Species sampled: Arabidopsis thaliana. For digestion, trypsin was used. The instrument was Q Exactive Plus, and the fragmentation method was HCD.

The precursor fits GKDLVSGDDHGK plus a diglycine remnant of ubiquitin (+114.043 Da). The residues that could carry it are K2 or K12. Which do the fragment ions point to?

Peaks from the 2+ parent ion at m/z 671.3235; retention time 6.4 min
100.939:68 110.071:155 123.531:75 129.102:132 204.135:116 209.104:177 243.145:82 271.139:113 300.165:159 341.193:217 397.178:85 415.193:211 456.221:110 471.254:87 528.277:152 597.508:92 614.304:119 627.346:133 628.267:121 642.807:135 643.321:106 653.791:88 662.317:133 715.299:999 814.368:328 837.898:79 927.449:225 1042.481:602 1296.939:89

ion(s): y(7)+ at 715.299, y(8)+ at 814.368 and y(10)+ at 1042.481 | fits: K2 | does not fit: K12. The position is K2, as in GK[GG]DLVSGDDHGK.

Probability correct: 0.99
Identified fragments: 204.135 [y(2)+], 341.193 [y(3)+], 456.221 [y(4)+], 628.267 [y(6)+], 715.299 [y(7)+], 814.368 [y(8)+], 927.449 [y(9)+], 1042.481 [y(10)+], 642.807 [y(11)++], 300.165 [b(2)+], 415.193 [b(3)+], 528.277 [b(4)+], 627.346 [b(5)+], 129.102 [y(1)-H2O+], 397.178 [b(3)-H2O+], 662.317 [precursor-H2O++], 471.254 [int K[GG]DL], 110.071 [H immonium]